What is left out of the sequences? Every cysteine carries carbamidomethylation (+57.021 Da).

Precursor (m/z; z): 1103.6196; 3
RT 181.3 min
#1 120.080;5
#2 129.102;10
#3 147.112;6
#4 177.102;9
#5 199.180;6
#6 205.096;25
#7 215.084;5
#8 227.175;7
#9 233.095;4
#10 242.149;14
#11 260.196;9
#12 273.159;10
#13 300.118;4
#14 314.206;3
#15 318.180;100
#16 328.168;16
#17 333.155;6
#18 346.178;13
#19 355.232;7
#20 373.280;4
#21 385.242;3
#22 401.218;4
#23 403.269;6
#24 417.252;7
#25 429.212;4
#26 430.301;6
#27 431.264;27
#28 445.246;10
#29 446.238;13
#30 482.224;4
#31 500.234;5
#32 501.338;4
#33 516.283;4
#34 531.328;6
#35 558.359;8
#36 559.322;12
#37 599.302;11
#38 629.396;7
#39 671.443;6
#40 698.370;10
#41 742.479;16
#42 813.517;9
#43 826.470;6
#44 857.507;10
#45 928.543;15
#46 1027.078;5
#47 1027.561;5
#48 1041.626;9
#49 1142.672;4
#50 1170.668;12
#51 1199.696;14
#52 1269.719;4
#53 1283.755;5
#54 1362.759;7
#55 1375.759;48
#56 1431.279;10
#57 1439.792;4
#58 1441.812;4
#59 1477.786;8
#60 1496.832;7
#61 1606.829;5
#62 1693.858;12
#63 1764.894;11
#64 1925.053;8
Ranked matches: {"GFIIQPDSSIVVKPISGESAIELADIQQILK": 0.99}
Chemical formula: C150H250N36O47
Theoretical neutral mass: 3307.8279 Da
Explained intensity: 66%
Cleavages seen: 19 of 30
Taxon: Homo sapiens
Matched peaks:
#1 120.080;5 "F immonium"
#2 129.102;10 "y1-18"
#3 147.112;6 "y1"
#4 177.102;9 "a2"
#5 199.180;6 "int. II-28"
#6 205.096;25 "b2"
#7 215.084;5 "unknown"
#8 227.175;7 "int. II"
#9 233.095;4 "unknown"
#10 242.149;14 "int. IQ"
#11 260.196;9 "y2"
#12 273.159;10 "unknown"
#13 300.118;4 "int. PDS"
#14 314.206;3 "unknown"
#15 318.180;100 "b3"
#16 328.168;16 "unknown"
#17 333.155;6 "unknown"
#18 346.178;13 "unknown"
#19 355.232;7 "int. IIQ"
#20 373.280;4 "y3"
#21 385.242;3 "unknown"
#22 401.218;4 "unknown"
#23 403.269;6 "a4"
#24 417.252;7 "unknown"
#25 429.212;4 "unknown"
#26 430.301;6 "unknown"
#27 431.264;27 "b4"
#28 445.246;10 "unknown"
#29 446.238;13 "unknown"
#30 482.224;4 "unknown"
#31 500.234;5 "int. PDSSI"
#32 501.338;4 "y4"
#33 516.283;4 "unknown"
#34 531.328;6 "a5"
#35 558.359;8 "unknown"
#36 559.322;12 "b5"
#37 599.302;11 "int. PDSSIV"
#38 629.396;7 "y5"
#39 671.443;6 "unknown"
#40 698.370;10 "unknown"
#41 742.479;16 "y6"
#42 813.517;9 "unknown"
#43 826.470;6 "unknown"
#44 857.507;10 "y7"
#45 928.543;15 "y8"
#46 1027.078;5 "y19(2+)"
#47 1027.561;5 "unknown"
#48 1041.626;9 "y9"
#49 1142.672;4 "unknown"
#50 1170.668;12 "y10"
#51 1199.696;14 "unknown"
#52 1269.719;4 "y24(2+)"
#53 1283.755;5 "y11"
#54 1362.759;7 "unknown"
#55 1375.759;48 "y26(2+)"
#56 1431.279;10 "y27-17(2+)"
#57 1439.792;4 "y27(2+)"
#58 1441.812;4 "y13"
#59 1477.786;8 "unknown"
#60 1496.832;7 "unknown"
#61 1606.829;5 "unknown"
#62 1693.858;12 "unknown"
#63 1764.894;11 "unknown"
#64 1925.053;8 "y18"

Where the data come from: The sample was obtained from Homo sapiens. For digestion, trypsin was used. Peptide fragmentation: HCD.